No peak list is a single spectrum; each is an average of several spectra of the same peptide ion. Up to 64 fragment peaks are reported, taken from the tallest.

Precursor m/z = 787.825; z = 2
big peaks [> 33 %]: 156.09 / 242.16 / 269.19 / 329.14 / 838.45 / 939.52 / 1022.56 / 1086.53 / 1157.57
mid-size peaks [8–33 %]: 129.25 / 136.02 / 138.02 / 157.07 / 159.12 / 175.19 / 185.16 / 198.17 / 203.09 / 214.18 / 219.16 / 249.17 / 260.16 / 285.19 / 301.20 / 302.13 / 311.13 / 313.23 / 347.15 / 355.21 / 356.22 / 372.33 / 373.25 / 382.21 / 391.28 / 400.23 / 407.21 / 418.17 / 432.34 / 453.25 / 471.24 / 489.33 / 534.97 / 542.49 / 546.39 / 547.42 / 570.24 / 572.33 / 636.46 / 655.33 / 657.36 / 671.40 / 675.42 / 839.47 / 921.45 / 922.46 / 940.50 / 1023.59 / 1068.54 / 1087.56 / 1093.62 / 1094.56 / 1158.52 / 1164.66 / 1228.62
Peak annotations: y1 156.09, y2 269.19, y3 432.34, y4 546.39, y5 675.42, y6 838.45, y7 939.52, y8 1086.53, y9 1157.57, y10 1228.62, b2 203.09, b3 260.16, b4 347.15, b5 418.17, b6 489.33, y5-H2O 657.36, y7-H2O 921.45, y8-H2O 1068.54, b2-H2O 185.16, b3-H2O 242.16, b4-H2O 329.14, b5-H2O 400.23, b6-H2O 471.24, a2 175.19, imm. Y 136.02, y4 isotope 547.42, y6 isotope 839.47, y7 isotope 940.50, y8 isotope 1087.56, y9 isotope 1158.52
Best hit: DSGSAAM[Oxidation]TYENYLH - 99%
PTMs: oxidation on M7
Monoisotopic mass: 1573.6355 Da
Explained intensity: 64%
Bonds covered: 12 of 13
Order not fixed by the main ion series: D1-S2

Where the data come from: Sample source (organism): Zea mays. Which fragmentation method? HCD. The fragment scans are low resolution (about ±0.5 m/z).